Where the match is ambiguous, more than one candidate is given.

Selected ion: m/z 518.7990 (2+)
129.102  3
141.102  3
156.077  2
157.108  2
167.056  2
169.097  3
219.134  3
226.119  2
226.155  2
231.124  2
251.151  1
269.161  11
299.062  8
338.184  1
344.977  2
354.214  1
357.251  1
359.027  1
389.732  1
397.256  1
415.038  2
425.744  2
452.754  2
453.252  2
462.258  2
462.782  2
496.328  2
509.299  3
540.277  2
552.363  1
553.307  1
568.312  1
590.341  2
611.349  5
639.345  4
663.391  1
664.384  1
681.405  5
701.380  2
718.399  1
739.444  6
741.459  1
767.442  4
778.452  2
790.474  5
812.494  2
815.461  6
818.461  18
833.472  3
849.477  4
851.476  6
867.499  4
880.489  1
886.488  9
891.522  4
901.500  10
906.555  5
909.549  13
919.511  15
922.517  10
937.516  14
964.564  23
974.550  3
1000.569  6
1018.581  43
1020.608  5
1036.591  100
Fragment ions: {"y2": 219.134, "y8": 880.489, "b5": 552.363, "b6": 681.405, "b7": 818.461, "b8": 919.511, "y3-18": 338.184, "b6-18": 663.391, "b6-17": 664.384, "b8-18": 901.500, "a7": 790.474, "a8": 891.522, "parent": 1036.591}
ID: RPLGKEHTV - 90%
Molecular formula: C45H77N15O13; Order not fixed by the main ion series: P2-K5

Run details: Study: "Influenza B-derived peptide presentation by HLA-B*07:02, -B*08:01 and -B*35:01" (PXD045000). Sample from Homo sapiens. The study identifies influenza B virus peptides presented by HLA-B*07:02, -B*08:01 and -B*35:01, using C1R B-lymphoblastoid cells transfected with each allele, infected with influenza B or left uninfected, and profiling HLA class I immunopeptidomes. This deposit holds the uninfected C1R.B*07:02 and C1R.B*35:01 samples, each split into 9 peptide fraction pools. Sample details: strain: C1R.B*07:02; material: B-lymphoblastoid cells; genotype: transfected with HLA-B*07:02; treatment: uninfected; extract: HLA class I peptides immunopurified with W6/32 antibody; fraction: pool 6. Note that the peptides were measured with no protease digestion. Analysis was carried out on Q Exactive.